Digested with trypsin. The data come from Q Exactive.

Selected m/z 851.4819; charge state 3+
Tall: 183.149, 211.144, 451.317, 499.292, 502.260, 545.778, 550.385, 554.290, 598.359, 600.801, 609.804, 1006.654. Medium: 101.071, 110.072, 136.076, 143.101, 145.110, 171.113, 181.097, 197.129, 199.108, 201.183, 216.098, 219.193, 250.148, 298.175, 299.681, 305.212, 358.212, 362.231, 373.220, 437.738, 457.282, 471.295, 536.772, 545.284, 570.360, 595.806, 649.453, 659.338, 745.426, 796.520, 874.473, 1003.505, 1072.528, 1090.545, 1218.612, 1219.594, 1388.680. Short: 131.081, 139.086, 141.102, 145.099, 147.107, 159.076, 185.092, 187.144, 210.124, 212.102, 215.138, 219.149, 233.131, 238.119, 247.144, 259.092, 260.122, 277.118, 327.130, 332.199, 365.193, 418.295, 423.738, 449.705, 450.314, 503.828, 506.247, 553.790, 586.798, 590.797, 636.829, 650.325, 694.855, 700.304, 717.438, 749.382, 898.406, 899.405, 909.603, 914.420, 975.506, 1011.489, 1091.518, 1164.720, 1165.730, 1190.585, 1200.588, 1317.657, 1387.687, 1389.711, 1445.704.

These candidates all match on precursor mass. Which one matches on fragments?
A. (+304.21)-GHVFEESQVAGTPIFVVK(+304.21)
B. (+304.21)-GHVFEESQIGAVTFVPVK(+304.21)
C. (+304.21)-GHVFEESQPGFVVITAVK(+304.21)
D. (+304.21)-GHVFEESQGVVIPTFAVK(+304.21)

Select A ((+304.21)-GHVFEESQVAGTPIFVVK(+304.21)).

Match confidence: confident, 99%
Fragment ions: 101.071 Imm-Q, 110.072 Imm-H, 131.081 int(GT-CO), 159.076 int(GT), 171.113 int(VA), 181.097 int(TP-H2O), 183.149 int(PI-CO), 199.108 int(TP), 211.144 int(PI), 216.098 int(SQ), 219.149 int(VF-CO), 247.144 int(VF), 250.148 b2++, 259.092 int(EE), 277.118 int(FE), 299.681 b3++, 305.212 tag ion, 358.212 int(PIF), 362.231 b1+, 373.220 b4++, 437.738 b5++, 451.317 y1+, 457.282 int(PIFV), 471.295 a2+, 499.292 b2+, 502.260 b6++, 503.828 y6++, 536.772 b7-H2O++, 545.778 b7++, 550.385 y2+, 570.360 a3+, 598.359 b3+, 600.801 b8-H2O++, 609.804 b8++, 649.453 y3+, 650.325 b9-H2O++, 659.338 b9++, 694.855 b10++, 745.426 b4+, 796.520 y4+, 874.473 b5+, 909.603 y5+, 1003.505 b6+, 1006.654 y6+, 1072.528 b7-H2O+, 1090.545 b7+, 1164.720 y8+, 1165.730 y8+ isotope, 1200.588 b8-H2O+, 1218.612 b8+, 1317.657 b9+